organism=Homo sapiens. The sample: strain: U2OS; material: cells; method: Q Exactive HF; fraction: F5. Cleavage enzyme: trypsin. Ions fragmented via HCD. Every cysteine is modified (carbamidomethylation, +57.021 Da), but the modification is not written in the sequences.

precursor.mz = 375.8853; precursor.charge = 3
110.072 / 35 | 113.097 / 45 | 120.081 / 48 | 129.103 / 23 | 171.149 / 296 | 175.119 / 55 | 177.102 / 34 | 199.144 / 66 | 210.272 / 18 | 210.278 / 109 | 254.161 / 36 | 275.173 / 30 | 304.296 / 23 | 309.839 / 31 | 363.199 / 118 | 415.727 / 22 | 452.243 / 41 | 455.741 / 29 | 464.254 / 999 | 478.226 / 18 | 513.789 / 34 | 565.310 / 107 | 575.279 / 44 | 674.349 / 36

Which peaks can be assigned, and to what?
175.12	y1 +R
363.20	y3 +ST
478.23	y4 +D
575.28	y5 +P
674.35	y6 +V
415.73	y7++ +R
464.25	y8++ +P
309.84	y8+++
513.79	y9++ +V
199.14	b2 +VV
455.74	y8-NH3++
171.15	a2
254.16	internal PR
565.31	internal PRVPD

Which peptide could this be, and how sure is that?
VVPRVPDSTR
Confidence in the match: 99%
Alternative assignments: none